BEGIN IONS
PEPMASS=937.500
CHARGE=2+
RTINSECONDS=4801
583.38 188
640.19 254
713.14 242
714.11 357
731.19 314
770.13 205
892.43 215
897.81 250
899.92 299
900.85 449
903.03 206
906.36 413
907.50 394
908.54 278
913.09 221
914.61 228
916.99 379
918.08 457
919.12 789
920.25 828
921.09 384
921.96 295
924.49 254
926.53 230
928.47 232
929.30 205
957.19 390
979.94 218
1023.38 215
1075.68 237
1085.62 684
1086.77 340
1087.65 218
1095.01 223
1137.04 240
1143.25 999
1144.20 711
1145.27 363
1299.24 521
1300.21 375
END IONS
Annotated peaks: {"b7-H2O": 713.14, "b7-NH3": 714.11, "b7": 731.19, "b8-H2O": 770.13, "b9": 916.99, "prec-H2O(2+)": 928.47, "y9": 957.19, "y11": 1143.25, "y11 13C": 1144.20, "y13": 1299.24, "y13 13C": 1300.21}
Assignment: NFSLLGVGEGDDSPLLLK - 0.90
Modified residues: none | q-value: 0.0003 | Observed mass: 1872.985 Da

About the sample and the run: Proteins were cut into peptides with trypsin. Fragmentation mode: CID. Expect fragment mass errors of up to 0.5 m/z.